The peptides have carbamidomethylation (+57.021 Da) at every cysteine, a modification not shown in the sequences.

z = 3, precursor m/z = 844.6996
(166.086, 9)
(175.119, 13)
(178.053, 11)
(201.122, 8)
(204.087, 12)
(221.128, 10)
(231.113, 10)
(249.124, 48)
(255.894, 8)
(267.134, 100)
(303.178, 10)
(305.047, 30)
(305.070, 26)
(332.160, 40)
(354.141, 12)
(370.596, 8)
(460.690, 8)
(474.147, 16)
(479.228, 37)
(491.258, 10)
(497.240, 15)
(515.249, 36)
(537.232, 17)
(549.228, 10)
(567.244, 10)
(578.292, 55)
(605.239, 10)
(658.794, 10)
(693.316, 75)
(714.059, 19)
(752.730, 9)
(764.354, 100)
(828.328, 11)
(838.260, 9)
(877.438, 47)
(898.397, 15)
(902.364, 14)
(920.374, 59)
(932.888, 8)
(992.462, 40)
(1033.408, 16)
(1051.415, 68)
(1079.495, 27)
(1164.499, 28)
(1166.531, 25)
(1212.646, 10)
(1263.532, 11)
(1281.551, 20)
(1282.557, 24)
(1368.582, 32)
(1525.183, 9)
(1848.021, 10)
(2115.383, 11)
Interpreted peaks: 175.119 -> y1; 303.178 -> y3; 491.258 -> y5; 578.292 -> y6; 693.316 -> y7; 764.354 -> y8; 877.438 -> y9; 992.462 -> y10; 1079.495 -> y11; 1166.531 -> y12; 1281.551 -> y13; 1368.582 -> y14; 354.141 -> b3; 920.374 -> b9; 460.690 -> b9²⁺; 1051.415 -> b10; 1164.499 -> b11; 828.328 -> b16²⁺; 902.364 -> b9-H2O; 1033.408 -> b10-H2O; 201.122 -> int LS; 567.244 -> int PPEDGA; 1282.557 -> y13+i
Potential peptides: {"EHSPPEDGAMLSDSSDLADSTSGAR": "99%"}
Molecular formula: C100H158N30O45S
Calculated monoisotopic mass: 2531.0718 Da
Mass error: +2.0 ppm
Explained intensity: 55%
Backbone bonds with an ion: 15 of 24
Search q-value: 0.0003
Species: Mus musculus
Order not fixed by the main ion series: E1-S3, P4-A9, T21-S22, G23-A24

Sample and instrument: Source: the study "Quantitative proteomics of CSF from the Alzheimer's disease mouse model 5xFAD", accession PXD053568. Sampled organism(s): Mus musculus. Sample conditions: material: cerebrospinal fluid. Digestion: trypsin. The fragmentation method was HCD, and the measurements were made on Q Exactive HF.